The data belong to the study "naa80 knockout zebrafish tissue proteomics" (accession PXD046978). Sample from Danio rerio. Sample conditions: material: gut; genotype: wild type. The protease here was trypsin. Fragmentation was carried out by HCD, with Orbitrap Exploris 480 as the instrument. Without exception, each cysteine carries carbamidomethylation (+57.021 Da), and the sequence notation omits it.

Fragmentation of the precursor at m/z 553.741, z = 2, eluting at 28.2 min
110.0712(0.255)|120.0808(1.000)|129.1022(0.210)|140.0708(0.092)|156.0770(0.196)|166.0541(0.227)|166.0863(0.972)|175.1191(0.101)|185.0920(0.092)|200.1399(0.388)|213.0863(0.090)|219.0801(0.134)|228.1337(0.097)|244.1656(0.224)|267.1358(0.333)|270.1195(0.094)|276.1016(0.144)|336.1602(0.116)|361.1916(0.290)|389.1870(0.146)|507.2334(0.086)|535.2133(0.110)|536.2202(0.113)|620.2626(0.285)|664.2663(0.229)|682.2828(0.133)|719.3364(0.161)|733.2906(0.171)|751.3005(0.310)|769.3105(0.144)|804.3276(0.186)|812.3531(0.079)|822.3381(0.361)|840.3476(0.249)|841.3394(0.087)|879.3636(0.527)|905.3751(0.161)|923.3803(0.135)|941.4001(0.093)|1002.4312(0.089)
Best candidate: ETQGHESATF
P(correct): 75%
Runners-up: other (confidence 25%)
Neutral mass: 1105.467 Da
Ions assigned:
120.0808  immonium F
166.0863  y1
822.3381  b8-H2O
267.1358  y2
751.3005  b7-H2O
110.0712  immonium H
840.3476  b8
664.2663  b6-H2O
769.3105  b7
923.3803  b9-H2O
682.2828  b6
536.2202  b5-NH3
941.4001  b9
213.0863  b2-H2O
812.3531  a8